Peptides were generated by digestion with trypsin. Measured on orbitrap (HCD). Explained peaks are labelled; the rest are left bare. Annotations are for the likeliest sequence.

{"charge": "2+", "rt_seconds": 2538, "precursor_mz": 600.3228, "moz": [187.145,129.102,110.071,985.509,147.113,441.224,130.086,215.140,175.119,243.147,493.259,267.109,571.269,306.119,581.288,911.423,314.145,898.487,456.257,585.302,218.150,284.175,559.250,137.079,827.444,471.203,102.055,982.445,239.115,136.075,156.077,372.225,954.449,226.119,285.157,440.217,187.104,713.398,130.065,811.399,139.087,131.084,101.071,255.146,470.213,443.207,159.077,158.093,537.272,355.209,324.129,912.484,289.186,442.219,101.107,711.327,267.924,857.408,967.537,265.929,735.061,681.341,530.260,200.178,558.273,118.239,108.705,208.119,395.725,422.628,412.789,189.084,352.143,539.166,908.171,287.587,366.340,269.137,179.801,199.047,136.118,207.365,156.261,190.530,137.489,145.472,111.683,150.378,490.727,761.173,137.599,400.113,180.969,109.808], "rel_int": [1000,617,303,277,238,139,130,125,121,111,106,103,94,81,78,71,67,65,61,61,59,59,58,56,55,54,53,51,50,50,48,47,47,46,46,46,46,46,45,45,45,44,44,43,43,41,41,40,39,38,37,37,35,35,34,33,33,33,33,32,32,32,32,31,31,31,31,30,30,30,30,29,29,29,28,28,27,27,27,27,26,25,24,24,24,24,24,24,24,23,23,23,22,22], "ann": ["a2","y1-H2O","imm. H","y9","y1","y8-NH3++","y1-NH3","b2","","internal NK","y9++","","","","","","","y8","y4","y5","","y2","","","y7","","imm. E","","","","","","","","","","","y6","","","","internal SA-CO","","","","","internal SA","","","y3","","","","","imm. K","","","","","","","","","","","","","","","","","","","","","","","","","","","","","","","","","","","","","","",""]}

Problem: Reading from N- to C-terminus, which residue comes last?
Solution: K, that is, lysine.

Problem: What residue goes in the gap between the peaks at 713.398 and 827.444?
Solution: Subtraction gives 114.046, which matches the residue mass of asparagine (N) (114.043).

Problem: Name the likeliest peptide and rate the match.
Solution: TISANKETAHK
Match probability: 99%

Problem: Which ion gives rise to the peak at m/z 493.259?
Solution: m/z 493.259 corresponds to y9++, i.e. the last 9 residues (SANKETAHK), charge 2+.

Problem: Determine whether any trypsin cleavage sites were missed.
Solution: It contains 1, located after K6.

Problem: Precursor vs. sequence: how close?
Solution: The m/z calculates to 600.3226, so the error is +0.4 ppm.